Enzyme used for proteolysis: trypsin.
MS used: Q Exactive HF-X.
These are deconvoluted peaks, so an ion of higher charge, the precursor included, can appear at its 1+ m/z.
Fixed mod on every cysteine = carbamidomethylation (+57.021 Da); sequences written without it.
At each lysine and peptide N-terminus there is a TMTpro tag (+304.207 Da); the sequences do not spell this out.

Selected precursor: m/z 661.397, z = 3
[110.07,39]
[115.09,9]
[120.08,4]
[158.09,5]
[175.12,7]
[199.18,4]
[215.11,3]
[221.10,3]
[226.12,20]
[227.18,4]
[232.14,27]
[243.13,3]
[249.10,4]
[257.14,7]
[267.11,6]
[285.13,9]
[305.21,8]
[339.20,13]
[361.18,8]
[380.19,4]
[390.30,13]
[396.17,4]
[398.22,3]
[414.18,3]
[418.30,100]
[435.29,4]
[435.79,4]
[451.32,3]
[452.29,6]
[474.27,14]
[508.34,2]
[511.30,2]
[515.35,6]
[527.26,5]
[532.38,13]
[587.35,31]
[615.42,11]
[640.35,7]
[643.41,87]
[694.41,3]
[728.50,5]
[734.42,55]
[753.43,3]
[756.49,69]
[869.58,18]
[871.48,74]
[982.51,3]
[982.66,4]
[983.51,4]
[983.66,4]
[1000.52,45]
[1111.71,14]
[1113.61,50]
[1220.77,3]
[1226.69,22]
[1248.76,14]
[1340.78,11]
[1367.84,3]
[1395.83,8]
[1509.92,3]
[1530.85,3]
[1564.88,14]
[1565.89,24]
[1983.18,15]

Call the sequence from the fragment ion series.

With m/z 661.397 and charge 3+, the precursor has a neutral mass of 1981.169 Da.

Here is the y series, read from the C-terminus and starting from water plus a proton (19.018):
y1 175.12: +156.10 = R
y2 232.14: +57.02 = G
y3 361.18: +129.04 = E
y4 474.27: +113.09 = L/I
y5 587.35: +113.08 = L/I
y6 734.42: +147.07 = F
y7 871.48: +137.06 = H
y8 1000.52: +129.04 = E
y9 1113.61: +113.09 = L/I
y10 1226.69: +113.08 = L/I
y ion 1564.88: +338.19 = an unread stretch
Last y ion to MH+: 417.30 = L/I with the terminal +304.21

b ladder, starting at 1.007 for a proton, read from the N-terminus:
b1 418.30: +417.29 = L/I with the terminal +304.21
b2 515.35: +97.05 = P
b3 643.41: +128.06 = Q
b4 756.49: +113.08 = L/I
b5 869.58: +113.09 = L/I
b6 982.66: +113.08 = L/I
b7 1111.71: +129.05 = E
b8 1248.76: +137.05 = H
b9 1395.83: +147.07 = F

The peptide comes out as IPQLLLEHFILEGR, calculated mass 1981.169 Da. The steps do not tell L from I, so the letters chosen there are not shown by the ladders.

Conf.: 99%
Fragment annotation: 175.12 y1, 232.14 y2, 361.18 y3, 474.27 y4, 587.35 y5, 734.42 y6, 871.48 y7, 1000.52 y8, 1113.61 y9, 1226.69 y10, 1564.88 y13, 418.30 b1, 515.35 b2, 643.41 b3, 756.49 b4, 869.58 b5, 982.66 b6, 1111.71 b7, 1248.76 b8, 1395.83 b9, 158.09 y1-NH3, 215.11 y2-NH3, 982.51 y8-H2O, 390.30 a1, 615.42 a3, 728.50 a4, 1220.77 a8, 1367.84 a9, 199.18 internal LL-CO, 226.12 internal PQ, 227.18 internal LL, 243.13 internal LE, 249.10 internal EH-H2O, 257.14 internal HF-CO, 267.11 internal EH, 285.13 internal HF, 339.20 internal PQL, 380.19 internal LEH, 396.17 internal EHF-H2O, 398.22 internal HFI, 414.18 internal EHF, 452.29 internal PQLL, 511.30 internal HFIL, 527.26 internal LEHF, 694.41 internal PQLLLE, 110.07 immonium H, 120.08 immonium F, 305.21 whole tag, 983.51 y8-H2O 13C, 983.66 b6 13C, 1565.89 y13 13C